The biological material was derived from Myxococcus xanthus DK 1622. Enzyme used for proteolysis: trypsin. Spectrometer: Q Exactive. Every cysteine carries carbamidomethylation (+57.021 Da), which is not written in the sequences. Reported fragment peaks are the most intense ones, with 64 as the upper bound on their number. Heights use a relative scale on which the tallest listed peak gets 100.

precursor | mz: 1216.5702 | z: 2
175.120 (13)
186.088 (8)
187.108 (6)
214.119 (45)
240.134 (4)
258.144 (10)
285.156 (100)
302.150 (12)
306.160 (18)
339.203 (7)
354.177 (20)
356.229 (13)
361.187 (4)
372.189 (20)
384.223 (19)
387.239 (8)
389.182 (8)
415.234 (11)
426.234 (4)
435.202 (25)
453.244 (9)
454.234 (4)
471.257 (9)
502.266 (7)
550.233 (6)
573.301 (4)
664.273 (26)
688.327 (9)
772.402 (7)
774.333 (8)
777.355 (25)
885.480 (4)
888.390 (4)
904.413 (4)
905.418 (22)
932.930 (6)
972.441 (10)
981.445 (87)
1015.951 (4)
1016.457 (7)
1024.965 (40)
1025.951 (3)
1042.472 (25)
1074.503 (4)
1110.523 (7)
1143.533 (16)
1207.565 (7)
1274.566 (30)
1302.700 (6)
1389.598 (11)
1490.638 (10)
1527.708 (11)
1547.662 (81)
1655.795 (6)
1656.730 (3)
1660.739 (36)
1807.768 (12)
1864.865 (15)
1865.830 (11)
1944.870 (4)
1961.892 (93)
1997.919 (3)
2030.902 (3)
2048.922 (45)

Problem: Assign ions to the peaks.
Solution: 285.156 (b3); 1961.892 (y17); 981.445 (y17 2+); 1547.662 (y13); 214.119 (b2); 2048.922 (y18); 1024.965 (y18 2+); 1660.739 (y14); 1274.566 (y10); 664.273 (y5); 777.355 (y6); 1042.472 (y8); 435.202 (y3); 905.418 (y7); 372.189 (NAVS internal); 384.223 (b4); 306.160 (y2); 1143.533 (y9); 1864.865 (y16); 356.229 (a4); 175.120 (y1); 302.150 (PGF internal); 1389.598 (y11); 1527.708 (b15); 415.234 (PGFI internal); 972.441 (y17-H2O 2+); 1490.638 (y12); 258.144 (AVS internal); 471.257 (b5); 453.244 (b5-H2O); 389.182 (SPGF internal); 774.333 (y13 2+); 186.088 (NA internal); 772.402 (b8); 1016.457 (y18-NH3 2+); 1207.565 (precursor-H2O 2+); 187.108 (VS internal); 550.233 (y4); 932.930 (y16 2+); 1655.795 (b16); 1944.870 (y17-NH3); 454.234 (b5-NH3); 240.134 (AVS-H2O internal); 904.413 (y15 2+); 1015.951 (y18-H2O 2+); 885.480 (b9); 888.390 (y7-NH3); 1074.503 (y19 2+); 573.301 (PGFIGT internal); 1997.919 (b19); 2030.902 (y18-H2O)

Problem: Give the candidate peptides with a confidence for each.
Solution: VNAVSPGFIGTDMTHQINDEMR
Conf.: 99%